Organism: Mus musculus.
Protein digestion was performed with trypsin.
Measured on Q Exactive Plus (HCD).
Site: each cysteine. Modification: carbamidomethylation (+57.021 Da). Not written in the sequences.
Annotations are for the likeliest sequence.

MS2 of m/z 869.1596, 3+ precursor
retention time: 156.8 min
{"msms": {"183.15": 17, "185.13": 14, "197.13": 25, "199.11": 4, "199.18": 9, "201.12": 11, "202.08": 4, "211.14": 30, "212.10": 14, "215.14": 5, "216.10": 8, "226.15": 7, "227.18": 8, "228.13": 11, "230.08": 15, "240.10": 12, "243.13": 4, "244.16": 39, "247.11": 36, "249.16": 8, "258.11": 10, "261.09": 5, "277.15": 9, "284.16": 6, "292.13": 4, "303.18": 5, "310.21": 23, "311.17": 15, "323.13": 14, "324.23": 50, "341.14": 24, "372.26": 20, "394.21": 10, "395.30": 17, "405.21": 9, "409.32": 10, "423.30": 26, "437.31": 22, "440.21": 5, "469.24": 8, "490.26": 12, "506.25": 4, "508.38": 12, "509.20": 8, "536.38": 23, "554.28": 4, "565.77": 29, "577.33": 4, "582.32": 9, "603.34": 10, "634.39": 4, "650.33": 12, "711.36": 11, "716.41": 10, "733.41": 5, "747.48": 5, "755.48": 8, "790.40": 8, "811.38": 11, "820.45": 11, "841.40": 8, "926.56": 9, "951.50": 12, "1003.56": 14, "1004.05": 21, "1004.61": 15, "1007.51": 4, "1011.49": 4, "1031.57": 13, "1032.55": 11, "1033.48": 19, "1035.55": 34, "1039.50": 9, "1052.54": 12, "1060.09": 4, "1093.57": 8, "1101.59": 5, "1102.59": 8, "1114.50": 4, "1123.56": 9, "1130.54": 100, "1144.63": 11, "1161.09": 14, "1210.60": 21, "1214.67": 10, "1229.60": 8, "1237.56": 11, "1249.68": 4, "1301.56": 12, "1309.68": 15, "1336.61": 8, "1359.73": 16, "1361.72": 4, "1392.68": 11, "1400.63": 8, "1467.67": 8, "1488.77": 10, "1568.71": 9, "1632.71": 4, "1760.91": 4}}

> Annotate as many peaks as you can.
y2 +PK 244.16
y3 +K 372.26
y7 755.48
y10 +IEM[Oxidation] 1144.63
y12 +SQ 1359.73
y13 +E 1488.77
y19²⁺ 1035.55
b2 +VP 197.13
b3 +L 310.21
b4 +L 423.30
b5 +L 536.38
b7 +PN 747.48
b10 +VSA 1004.61
y2-H2O 226.15
a4 395.30
a5 508.38
int. PNV 311.17
int. PLL 324.23
int. PLLL 437.31
int. PNVSA 469.24
int. PNVSAL 582.32

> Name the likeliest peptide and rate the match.
* VPLLLPNVSALESQIEM[Oxidation]GNIVKPK	0.99

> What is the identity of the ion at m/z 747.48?
m/z 747.48, ion b7, the first 7 residues (VPLLLPN), charge 1+.

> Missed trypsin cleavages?
Missed sites: 0.

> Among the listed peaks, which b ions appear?
b2, b3, b4, b5, b7 and b10.

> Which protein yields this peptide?
Reticulon-4 (Rtn4, Q99P72), residues 918 to 941.